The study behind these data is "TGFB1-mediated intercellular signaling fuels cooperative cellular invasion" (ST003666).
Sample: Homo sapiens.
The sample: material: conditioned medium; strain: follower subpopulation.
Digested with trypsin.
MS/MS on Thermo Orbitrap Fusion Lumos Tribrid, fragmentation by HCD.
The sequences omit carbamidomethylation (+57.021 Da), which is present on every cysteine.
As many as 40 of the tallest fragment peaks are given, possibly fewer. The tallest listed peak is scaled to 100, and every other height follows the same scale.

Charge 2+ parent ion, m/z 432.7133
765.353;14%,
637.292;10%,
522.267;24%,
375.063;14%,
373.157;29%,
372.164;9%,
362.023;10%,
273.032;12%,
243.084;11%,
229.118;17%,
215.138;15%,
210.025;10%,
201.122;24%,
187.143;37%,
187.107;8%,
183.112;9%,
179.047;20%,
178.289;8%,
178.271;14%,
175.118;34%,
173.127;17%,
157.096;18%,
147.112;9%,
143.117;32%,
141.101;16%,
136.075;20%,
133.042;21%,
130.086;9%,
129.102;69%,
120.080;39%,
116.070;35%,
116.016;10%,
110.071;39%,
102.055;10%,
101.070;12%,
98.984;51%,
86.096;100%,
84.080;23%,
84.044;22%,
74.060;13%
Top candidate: VGADAFER (0.85)
Bonds covered: 5 of 7; Source protein: Matrix remodeling-associated protein 8 (MXRA8, Q9BRK3); Location: 245-252; Species: Homo sapiens; Termini: one end was not made by the enzyme
Identified fragments: Imm-E-18 = 84.044, Imm-E = 102.055, Imm-F = 120.080, a_2 = 129.102, b_2 = 157.096, y_1 = 175.118, y_4 = 522.267, y_5 = 637.292, y_7 = 765.353